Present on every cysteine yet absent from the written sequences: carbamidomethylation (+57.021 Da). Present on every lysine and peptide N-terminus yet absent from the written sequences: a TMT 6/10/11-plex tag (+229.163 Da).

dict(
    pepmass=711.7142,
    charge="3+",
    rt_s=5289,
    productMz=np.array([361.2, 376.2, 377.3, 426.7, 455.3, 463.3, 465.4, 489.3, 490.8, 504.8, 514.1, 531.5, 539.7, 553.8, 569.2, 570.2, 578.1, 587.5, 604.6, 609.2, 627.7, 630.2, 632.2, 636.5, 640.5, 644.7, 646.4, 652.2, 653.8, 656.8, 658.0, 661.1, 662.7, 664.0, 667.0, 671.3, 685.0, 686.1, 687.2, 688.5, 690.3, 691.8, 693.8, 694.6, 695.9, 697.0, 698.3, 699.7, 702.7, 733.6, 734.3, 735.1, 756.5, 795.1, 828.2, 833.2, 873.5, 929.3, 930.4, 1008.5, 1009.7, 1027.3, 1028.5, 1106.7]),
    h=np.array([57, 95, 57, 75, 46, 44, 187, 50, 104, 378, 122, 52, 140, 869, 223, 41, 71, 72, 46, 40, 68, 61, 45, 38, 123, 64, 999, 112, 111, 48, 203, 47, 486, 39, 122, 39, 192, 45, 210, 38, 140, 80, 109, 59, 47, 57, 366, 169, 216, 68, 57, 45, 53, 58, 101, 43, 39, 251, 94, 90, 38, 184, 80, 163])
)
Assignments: 465.4 y9-H3PO4++ or y8++, 514.1 y9++, 553.8 b6++ or b7-H3PO4++, 569.2 y5, 570.2 y5 isotope, 587.5 b1, 690.3 b9-H2O++, 699.7 b9++, 1008.5 b6-H3PO4, 1009.7 b6-H3PO4 isotope, 1027.3 y9, 1106.7 b6
Top candidate: KPS[Phospho]VGVPPPS[Phospho]PSLPR, 0.75; alternatively KPS[Phospho]VGVPPPSPS[Phospho]LPR, 0.20
Protein match: NHS-like protein 3 (Nhsl3, A2A7S8); Protein positions: 950-964; Organism: Mus musculus; Measured neutral mass: 2132.121 Da

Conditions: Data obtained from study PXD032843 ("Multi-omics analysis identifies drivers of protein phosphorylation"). The specimen is from Mus musculus. Proteins were cut into peptides with trypsin. Fragmentation technique: CID. Expect fragment mass errors of up to 0.5 m/z.